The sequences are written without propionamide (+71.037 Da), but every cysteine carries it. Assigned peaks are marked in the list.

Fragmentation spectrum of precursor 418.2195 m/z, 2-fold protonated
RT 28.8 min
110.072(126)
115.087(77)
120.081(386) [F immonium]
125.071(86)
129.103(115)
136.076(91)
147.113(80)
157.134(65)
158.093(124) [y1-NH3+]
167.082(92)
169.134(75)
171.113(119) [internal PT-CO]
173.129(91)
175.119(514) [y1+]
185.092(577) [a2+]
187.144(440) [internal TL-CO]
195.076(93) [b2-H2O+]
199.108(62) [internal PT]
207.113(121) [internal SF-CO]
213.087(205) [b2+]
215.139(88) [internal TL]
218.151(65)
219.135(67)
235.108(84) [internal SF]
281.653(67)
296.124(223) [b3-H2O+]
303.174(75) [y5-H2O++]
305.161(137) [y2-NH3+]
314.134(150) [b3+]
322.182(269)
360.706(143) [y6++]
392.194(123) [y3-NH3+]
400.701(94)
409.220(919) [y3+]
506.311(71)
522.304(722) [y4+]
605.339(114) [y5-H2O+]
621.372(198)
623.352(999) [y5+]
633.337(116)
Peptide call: DPTLSFR (firm, 99%)
PTMs: none
Monoisotopic mass: 834.4236 Da
Error: +1.1 ppm
Order not shown by the fragments: S5-F6

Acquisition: Proteolysis: trypsin. Data were collected on Q Exactive.